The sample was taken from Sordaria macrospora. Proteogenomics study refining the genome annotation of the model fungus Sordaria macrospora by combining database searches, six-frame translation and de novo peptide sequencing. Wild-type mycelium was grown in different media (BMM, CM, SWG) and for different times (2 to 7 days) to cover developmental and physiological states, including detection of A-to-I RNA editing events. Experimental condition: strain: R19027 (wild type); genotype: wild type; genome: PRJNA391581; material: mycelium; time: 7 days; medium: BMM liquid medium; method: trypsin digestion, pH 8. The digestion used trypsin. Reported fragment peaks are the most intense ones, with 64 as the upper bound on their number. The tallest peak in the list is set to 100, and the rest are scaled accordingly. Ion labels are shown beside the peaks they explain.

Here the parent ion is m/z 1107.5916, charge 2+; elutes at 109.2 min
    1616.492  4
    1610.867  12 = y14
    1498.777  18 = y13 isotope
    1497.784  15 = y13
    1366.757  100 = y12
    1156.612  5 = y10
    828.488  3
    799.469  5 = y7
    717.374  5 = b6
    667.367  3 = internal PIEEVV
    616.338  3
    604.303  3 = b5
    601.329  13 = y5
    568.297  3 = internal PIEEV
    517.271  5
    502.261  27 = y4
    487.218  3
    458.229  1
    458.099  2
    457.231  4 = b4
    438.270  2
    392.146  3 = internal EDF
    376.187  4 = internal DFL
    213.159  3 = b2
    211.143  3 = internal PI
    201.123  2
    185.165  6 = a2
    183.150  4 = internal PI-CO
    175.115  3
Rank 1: LVEDFLMPIEEVVVVPTER
Confidence: 0.99
Calculated monoisotopic mass: 2213.1654 Da
Precursor mass error: +1.5 ppm
Source protein: Pantoate--beta-alanine ligase (SMACR_03747, A0A8S8ZKS7)
Species: Sordaria macrospora
Order not shown by the fragments: L1-V2, E3-D4, P8-I9, E10-V12, P16-R19